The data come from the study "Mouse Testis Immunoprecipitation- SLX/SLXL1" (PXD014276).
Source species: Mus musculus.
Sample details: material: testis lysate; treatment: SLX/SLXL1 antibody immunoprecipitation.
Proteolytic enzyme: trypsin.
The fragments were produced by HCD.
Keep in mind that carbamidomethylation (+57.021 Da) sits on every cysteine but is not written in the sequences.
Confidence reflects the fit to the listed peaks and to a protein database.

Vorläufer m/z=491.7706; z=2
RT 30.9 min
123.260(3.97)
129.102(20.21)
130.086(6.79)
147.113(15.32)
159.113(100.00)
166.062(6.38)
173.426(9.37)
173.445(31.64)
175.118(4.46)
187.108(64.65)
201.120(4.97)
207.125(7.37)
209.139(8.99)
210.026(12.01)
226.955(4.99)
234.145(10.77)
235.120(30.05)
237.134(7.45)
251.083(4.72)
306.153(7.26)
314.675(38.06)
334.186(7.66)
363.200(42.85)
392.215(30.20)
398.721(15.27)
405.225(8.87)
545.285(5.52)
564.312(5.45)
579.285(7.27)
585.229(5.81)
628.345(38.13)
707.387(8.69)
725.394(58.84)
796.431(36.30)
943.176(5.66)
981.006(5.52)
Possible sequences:
1. SVAPHVSASK | 99%
Modified residues: none
Precursor mass error: +2.3 ppm
Share of listed intensity explained: 83%
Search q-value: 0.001
Source protein: Tudor domain-containing protein 1 (Tdrd1, Q99MV1)
Protein's organism: Mus musculus
Observed mass: 981.527 Da
Stretches of unproven order: S1-V2, H5-V6, S7-A8
Peaks accounted for:
123.260(3.97) <none>
129.102(20.21) <y1-H2O>
130.086(6.79) <y1-NH3>
147.113(15.32) <y1>
159.113(100.00) <a2>
166.062(6.38) <none>
173.426(9.37) <none>
173.445(31.64) <none>
175.118(4.46) <none>
187.108(64.65) <b2>
201.120(4.97) <none>
207.125(7.37) <int. PH-CO>
209.139(8.99) <int. HV-CO>
210.026(12.01) <none>
226.955(4.99) <none>
234.145(10.77) <y2>
235.120(30.05) <int. PH>
237.134(7.45) <int. HV>
251.083(4.72) <none>
306.153(7.26) <none>
314.675(38.06) <y6 2+>
334.186(7.66) <int. PHV>
363.200(42.85) <y7 2+>
392.215(30.20) <y4>
398.721(15.27) <y8 2+>
405.225(8.87) <int. VAPH>
545.285(5.52) <none>
564.312(5.45) <none>
579.285(7.27) <int. PHVSAS>
585.229(5.81) <none>
628.345(38.13) <y6>
707.387(8.69) <y7-H2O>
725.394(58.84) <y7>
796.431(36.30) <y8>
943.176(5.66) <none>
981.006(5.52) <none>